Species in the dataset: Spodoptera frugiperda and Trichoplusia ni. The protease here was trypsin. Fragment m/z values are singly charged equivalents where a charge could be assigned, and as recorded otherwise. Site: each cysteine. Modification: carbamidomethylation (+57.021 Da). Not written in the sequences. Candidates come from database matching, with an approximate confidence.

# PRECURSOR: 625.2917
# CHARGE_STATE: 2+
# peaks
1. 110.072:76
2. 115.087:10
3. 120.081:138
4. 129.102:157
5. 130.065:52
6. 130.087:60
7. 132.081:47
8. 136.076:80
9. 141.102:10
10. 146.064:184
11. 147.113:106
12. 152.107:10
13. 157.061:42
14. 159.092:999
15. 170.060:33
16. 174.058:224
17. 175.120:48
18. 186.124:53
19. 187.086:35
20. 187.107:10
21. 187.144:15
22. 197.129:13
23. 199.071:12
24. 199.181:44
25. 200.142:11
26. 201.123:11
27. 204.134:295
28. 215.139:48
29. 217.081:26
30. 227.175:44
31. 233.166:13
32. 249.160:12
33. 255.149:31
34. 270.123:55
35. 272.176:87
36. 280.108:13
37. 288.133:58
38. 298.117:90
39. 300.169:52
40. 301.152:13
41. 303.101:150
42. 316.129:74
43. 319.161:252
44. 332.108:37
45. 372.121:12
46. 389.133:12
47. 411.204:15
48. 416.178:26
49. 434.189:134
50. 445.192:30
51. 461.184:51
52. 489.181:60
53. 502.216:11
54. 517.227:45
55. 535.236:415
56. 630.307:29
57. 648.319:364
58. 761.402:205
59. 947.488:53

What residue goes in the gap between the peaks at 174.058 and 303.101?
Subtraction gives 129.043, which matches the residue mass of glutamate (E) (129.043).

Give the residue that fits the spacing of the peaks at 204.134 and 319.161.
They sit 115.027 apart, and that matches aspartate (D) (residue mass 115.027).

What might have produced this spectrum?
(ac)-MEWLITDDGK
Confidence: near certain

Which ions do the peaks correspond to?
y1-H2O = 129.102; y1-NH3 = 130.087; a1 = 146.064; y1 = 147.113; imm(W) = 159.092; b1 = 174.058; y2-H2O = 186.124; y2-NH3 = 187.107; internal IT-CO = 187.144; internal IT-H2O = 197.129; internal TD-H2O = 199.071; internal LI-CO = 199.181; y2 = 204.134; internal IT = 215.139; internal TD = 217.081; internal LI = 227.175; internal WL-CO = 272.176; internal EW-CO = 288.133; internal EW-H2O = 298.117; internal WL = 300.169; y3-H2O = 301.152; b2 = 303.101; internal EW = 316.129; y3 = 319.161; internal TDD = 332.108; internal TDDG = 389.133; y4-H2O = 416.178; y4 = 434.189; internal ITDD = 445.192; a3 = 461.184; b3 = 489.181; y5-H2O = 517.227; y5 = 535.236; y6-H2O = 630.307; y6 = 648.319; y7 = 761.402; y8 = 947.488

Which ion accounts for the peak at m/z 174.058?
The peak at m/z 174.058 belongs to b1, i.e. the first residue (M), charge 1+.